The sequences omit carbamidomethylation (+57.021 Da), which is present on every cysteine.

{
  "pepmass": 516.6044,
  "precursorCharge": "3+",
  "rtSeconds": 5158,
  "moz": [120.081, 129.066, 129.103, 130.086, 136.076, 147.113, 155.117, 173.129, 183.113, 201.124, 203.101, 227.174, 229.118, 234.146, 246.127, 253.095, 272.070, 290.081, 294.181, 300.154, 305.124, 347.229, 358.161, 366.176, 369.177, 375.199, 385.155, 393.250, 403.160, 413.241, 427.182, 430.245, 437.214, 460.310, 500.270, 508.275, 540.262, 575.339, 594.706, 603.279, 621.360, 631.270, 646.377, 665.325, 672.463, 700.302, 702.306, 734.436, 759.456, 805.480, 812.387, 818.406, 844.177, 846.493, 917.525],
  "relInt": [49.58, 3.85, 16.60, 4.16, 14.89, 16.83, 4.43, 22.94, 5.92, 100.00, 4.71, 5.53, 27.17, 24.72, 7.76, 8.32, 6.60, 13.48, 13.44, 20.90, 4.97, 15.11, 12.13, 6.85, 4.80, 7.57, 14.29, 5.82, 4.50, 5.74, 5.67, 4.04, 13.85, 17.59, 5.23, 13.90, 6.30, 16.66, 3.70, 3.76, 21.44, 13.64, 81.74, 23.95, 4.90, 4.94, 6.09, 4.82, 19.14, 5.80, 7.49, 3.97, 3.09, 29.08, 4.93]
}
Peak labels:
201.124  a2
646.377  y6
846.493  y8
229.118  b2
234.146  y2
300.154  int IAD
759.456  y7
460.310  y4
147.113  y1
575.339  y5
129.103  y1-18
347.229  y3
631.270  b5
290.081  int EC
358.161  b3
272.070  int EC-18
702.306  b6
413.241  int IADL
227.174  int LL
917.525  y9
130.086  y1-17
603.279  a5
Putative peptide: DLECLASIADLLSK, 0.99
Modified residues: only the fixed ones; Chemical formula: C66H114N16O24S; Calculated mass: 1546.7913 Da; Organism: Psylliodes chrysocephalus; Residues whose order the peaks leave open: D1-L2, C4-L5

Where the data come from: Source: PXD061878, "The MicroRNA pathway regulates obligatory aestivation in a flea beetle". The sample material stems from Psylliodes chrysocephalus. Sample conditions: material: whole body, adult females (pool of 4). The proteins had been digested by trypsin. Spectra were acquired by HCD fragmentation; the instrument was Q Exactive.